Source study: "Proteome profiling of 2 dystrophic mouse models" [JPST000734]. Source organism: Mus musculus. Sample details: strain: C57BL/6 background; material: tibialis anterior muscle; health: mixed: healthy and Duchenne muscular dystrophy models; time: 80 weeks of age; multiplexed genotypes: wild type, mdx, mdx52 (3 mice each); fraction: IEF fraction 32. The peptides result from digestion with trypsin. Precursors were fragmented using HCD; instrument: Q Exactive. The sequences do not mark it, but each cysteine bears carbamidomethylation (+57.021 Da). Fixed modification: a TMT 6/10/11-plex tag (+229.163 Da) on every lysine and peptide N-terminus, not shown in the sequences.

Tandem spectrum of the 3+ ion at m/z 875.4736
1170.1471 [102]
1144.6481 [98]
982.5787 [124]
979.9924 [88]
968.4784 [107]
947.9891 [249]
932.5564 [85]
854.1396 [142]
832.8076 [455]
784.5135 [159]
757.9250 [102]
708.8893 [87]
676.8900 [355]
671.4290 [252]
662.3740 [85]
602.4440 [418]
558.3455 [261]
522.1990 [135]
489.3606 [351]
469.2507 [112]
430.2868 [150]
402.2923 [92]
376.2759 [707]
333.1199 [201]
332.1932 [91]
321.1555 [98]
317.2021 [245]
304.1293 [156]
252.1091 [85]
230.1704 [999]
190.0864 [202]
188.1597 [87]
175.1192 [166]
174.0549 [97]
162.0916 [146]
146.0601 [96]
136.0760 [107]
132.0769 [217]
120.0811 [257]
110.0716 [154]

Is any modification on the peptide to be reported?
Yes (oxidation on M6 and oxidation on M12).

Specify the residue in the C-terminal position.
K, that is, lysine.

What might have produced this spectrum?
SLQLLM(ox)DRVDEM(ox)SQDIIK (very strong)

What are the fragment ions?
230.17 = tag ion, 317.20 = b1, 376.28 = y1, 402.29 = a2, 430.29 = b2, 489.36 = y2, 558.35 = b3, 602.44 = y3, 671.43 = b4, 708.89 = b10^2, 784.51 = b5, 854.14 = precursor-CH4SO^3, 932.56 = y6, 982.58 = b7-CH4SO, 1144.65 = y8-CH4SO

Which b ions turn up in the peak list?
b1, b2, b3, b4, b5 and b10.

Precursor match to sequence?
Calculation gives m/z 875.4728, hence an error of +0.9 ppm.

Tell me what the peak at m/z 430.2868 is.
m/z 430.2868 is due to b2, that is, the first 2 residues (SL), charge 1+.

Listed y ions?
y1, y2, y3 and y6.